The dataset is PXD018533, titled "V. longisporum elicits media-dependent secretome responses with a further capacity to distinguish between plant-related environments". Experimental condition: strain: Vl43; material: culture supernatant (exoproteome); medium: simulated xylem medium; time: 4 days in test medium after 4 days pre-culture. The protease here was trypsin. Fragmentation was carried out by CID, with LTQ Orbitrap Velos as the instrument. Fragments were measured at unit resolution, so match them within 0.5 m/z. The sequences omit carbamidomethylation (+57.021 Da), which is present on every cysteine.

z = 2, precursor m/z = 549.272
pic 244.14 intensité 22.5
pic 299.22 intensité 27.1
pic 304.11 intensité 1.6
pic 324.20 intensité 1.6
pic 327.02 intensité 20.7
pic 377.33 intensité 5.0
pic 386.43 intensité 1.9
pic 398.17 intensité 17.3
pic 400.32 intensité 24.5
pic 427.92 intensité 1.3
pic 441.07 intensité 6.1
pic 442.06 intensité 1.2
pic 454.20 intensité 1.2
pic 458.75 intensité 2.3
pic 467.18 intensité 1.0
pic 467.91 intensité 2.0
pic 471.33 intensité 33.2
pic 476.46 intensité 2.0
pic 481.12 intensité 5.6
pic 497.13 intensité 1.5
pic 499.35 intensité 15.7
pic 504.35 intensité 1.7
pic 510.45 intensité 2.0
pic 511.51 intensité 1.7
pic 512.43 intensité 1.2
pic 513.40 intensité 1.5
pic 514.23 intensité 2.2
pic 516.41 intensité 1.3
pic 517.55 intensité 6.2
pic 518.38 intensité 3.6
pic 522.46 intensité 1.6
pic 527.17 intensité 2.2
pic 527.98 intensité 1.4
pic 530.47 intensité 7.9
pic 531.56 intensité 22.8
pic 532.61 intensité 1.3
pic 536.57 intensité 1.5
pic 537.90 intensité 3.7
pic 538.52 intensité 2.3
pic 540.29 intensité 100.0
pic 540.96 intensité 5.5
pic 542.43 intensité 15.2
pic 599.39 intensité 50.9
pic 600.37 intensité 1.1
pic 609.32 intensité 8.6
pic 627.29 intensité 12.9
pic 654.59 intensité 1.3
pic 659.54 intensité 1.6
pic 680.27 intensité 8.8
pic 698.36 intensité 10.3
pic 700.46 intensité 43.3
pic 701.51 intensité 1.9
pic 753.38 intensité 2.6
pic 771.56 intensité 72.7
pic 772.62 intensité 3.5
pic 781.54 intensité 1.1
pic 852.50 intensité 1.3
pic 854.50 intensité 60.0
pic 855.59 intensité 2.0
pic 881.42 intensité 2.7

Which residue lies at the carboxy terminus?
Q, glutamine.

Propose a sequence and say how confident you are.
YYATGAARPQ
Conf.: near certain

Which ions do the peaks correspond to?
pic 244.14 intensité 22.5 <y2>
pic 299.22 intensité 27.1 <a2>
pic 304.11 intensité 1.6 <unknown>
pic 324.20 intensité 1.6 <unknown>
pic 327.02 intensité 20.7 <b2>
pic 377.33 intensité 5.0 <y8-H2O++>
pic 386.43 intensité 1.9 <unknown>
pic 398.17 intensité 17.3 <b3>
pic 400.32 intensité 24.5 <y3>
pic 427.92 intensité 1.3 <unknown>
pic 441.07 intensité 6.1 <unknown>
pic 442.06 intensité 1.2 <unknown>
pic 454.20 intensité 1.2 <unknown>
pic 458.75 intensité 2.3 <y9-H2O++>
pic 467.18 intensité 1.0 <unknown>
pic 467.91 intensité 2.0 <unknown>
pic 471.33 intensité 33.2 <y4>
pic 476.46 intensité 2.0 <unknown>
pic 481.12 intensité 5.6 <unknown>
pic 497.13 intensité 1.5 <unknown>
pic 499.35 intensité 15.7 <b4>
pic 504.35 intensité 1.7 <unknown>
pic 510.45 intensité 2.0 <unknown>
pic 511.51 intensité 1.7 <unknown>
pic 512.43 intensité 1.2 <unknown>
pic 513.40 intensité 1.5 <unknown>
pic 514.23 intensité 2.2 <unknown>
pic 516.41 intensité 1.3 <unknown>
pic 517.55 intensité 6.2 <unknown>
pic 518.38 intensité 3.6 <unknown>
pic 522.46 intensité 1.6 <unknown>
pic 527.17 intensité 2.2 <unknown>
pic 527.98 intensité 1.4 <unknown>
pic 530.47 intensité 7.9 <unknown>
pic 531.56 intensité 22.8 <unknown>
pic 532.61 intensité 1.3 <unknown>
pic 536.57 intensité 1.5 <unknown>
pic 537.90 intensité 3.7 <unknown>
pic 538.52 intensité 2.3 <unknown>
pic 540.29 intensité 100.0 <precursor-H2O++>
pic 540.96 intensité 5.5 <unknown>
pic 542.43 intensité 15.2 <y5>
pic 599.39 intensité 50.9 <y6>
pic 600.37 intensité 1.1 <y6 isotope>
pic 609.32 intensité 8.6 <b6-H2O>
pic 627.29 intensité 12.9 <b6>
pic 654.59 intensité 1.3 <unknown>
pic 659.54 intensité 1.6 <unknown>
pic 680.27 intensité 8.8 <b7-H2O>
pic 698.36 intensité 10.3 <b7>
pic 700.46 intensité 43.3 <y7>
pic 701.51 intensité 1.9 <y7 isotope>
pic 753.38 intensité 2.6 <y8-H2O>
pic 771.56 intensité 72.7 <y8>
pic 772.62 intensité 3.5 <y8 isotope>
pic 781.54 intensité 1.1 <unknown>
pic 852.50 intensité 1.3 <unknown>
pic 854.50 intensité 60.0 <b8>
pic 855.59 intensité 2.0 <b8 isotope>
pic 881.42 intensité 2.7 <unknown>

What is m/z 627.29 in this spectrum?
m/z 627.29 is b6: the first 6 residues (YYATGA), charge 1+.

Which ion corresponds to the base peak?
m/z 540.29 corresponds to precursor-H2O++, i.e. the whole peptide after loss of water.